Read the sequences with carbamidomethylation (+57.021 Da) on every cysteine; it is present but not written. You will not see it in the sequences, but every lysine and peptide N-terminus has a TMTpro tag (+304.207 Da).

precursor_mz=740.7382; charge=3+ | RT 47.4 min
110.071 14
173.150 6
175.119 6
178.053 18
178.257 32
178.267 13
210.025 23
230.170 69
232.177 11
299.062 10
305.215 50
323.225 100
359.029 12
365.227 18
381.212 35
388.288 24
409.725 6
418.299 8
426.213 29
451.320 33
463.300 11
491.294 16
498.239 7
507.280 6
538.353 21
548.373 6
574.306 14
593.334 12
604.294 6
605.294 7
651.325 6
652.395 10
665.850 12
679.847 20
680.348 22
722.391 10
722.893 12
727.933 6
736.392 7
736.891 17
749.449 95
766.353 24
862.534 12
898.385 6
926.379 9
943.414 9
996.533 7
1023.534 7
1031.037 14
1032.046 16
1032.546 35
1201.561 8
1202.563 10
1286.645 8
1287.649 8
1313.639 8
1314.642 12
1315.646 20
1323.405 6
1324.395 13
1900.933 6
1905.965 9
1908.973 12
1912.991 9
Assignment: WCDCKLPNSK
Posterior probability: 90%
Modifications: only the fixed ones | Precursor mass error: -3.8 ppm | Intensity explained: 31% | Backbone bonds with an ion: 9 of 9 | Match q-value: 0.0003 | Protein: TAR DNA-binding protein 43 (Tardbp, Q921F2) | Location: 172-181 | Order taken from the database: none
Marked peaks: 451.320 = y1 +K, 538.353 = y2 +S, 652.395 = y3 +N, 749.449 = y4 +P, 862.534 = y5 +L, 727.933 = y7^2 +CK, 491.294 = b1 +W, 651.325 = b2 +C, 766.353 = b3 +D, 926.379 = b4 +C, 679.847 = b5^2 +K, 736.392 = b6^2 +L, 463.300 = a1, 898.385 = a4, 305.215 = tag ion, 680.348 = b5^2+i

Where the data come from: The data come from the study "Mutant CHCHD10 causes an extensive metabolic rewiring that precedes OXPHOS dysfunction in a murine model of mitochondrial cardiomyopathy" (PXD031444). Source species: Mus musculus. Conditions of this sample: material: heart. Protease for the digest: trypsin. Recorded with HCD fragmentation (instrument: Orbitrap Fusion Lumos).